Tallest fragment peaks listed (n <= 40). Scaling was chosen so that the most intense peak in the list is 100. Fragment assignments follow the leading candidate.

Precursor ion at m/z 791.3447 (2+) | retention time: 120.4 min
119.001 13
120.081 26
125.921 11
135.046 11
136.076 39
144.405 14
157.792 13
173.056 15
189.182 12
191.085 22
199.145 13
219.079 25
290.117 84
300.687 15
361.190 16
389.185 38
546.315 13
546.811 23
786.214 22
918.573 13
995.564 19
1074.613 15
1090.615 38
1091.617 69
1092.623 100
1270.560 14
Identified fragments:
- b2, 219.08
- a2, 191.09
Assignment: MSDDPMNNRDMKK (60%); anything else (40%)
Measured neutral mass: 1580.675 Da

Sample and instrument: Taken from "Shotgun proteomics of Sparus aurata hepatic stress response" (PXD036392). Source species: Sparus aurata. Conditions of this sample: material: liver; trial: overcrowding; time: 54 days. Cleavage enzyme: trypsin. Measured on Q Exactive.